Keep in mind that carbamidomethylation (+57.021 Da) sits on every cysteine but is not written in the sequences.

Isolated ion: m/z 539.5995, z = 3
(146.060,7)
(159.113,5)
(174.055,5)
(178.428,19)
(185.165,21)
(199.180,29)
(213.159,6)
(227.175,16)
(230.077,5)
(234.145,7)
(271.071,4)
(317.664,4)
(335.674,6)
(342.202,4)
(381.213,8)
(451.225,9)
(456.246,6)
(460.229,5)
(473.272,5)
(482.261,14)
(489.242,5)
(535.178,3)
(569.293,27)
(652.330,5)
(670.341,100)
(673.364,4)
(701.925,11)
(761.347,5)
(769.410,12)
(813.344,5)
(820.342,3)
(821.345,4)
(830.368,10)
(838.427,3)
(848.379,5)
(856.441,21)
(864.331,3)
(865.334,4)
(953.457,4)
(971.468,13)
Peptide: LLDNW[Trp->Kynurenin]DSVTSTFSK - good
Modified residues: oxidation to kynurenine on W5; Intensity explained: 70%; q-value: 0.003; Source protein: Apolipoprotein A-I (APOA1, P02647); Organism: Homo sapiens; Observed mass: 1615.777 Da; Residues the ladder does not order: S13-K14
Ions assigned: y6 = 670.341, a2 = 199.180, y5 = 569.293, y8 = 856.441, b2 = 227.175, y4 = 482.261, y9 = 971.468, y7 = 769.410, b7-18 = 830.368, y3 = 381.213, y2 = 234.145, b4 = 456.246, y6^2+ = 335.674, b7 = 848.379, y6-18 = 652.330, b6 = 761.347, int DN = 230.077, b3 = 342.202, y9-18 = 953.457, int DNW[Trp->Kynurenin]D = 535.178, y8-18 = 838.427

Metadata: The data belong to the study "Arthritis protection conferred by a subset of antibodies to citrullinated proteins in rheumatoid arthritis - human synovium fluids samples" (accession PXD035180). The sample comes from Homo sapiens. Conditions of this sample: material: synovial fluid, immunoprecipitated; clinical group: rheumatoid arthritis. The peptides come from proteins digested with trypsin. Which instrument and fragmentation? Orbitrap Fusion Lumos and HCD.